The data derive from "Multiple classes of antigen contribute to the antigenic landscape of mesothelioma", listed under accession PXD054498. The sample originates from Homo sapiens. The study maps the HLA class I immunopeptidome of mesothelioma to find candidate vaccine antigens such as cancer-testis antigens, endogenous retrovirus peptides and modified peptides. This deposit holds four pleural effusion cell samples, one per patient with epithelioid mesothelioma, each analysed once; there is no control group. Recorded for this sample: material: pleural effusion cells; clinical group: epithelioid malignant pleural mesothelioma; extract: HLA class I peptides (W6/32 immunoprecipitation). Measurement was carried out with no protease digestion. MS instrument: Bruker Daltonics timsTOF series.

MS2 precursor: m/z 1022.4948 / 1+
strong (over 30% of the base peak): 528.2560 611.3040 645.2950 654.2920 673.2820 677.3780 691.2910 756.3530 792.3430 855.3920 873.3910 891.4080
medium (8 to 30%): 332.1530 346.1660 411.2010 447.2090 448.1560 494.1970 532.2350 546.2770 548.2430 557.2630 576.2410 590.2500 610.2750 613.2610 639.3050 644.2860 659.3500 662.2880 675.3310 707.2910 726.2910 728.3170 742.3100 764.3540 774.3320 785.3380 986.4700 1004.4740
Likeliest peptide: SEEPFTTVL
P(correct): 99%
Modifications: none | Precursor mass error: -9.1 ppm | Intensity explained: 39% | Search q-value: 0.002 | Protein: Death domain-associated protein 6 (DAXX, Q9UER7) | Position in protein: 593-601 | Measured neutral mass: 1021.488 Da | Residues the ladder does not order: S1-E3, P4-F5
Assigned peaks:
ion	m/z
y6	677.3780
b5	590.2500
b6	691.2910
b7	792.3430
b8	891.4080
b6-H2O	673.2820
b7-H2O	774.3320
b8-H2O	873.3910
a7	764.3540
p-H2O	1004.4740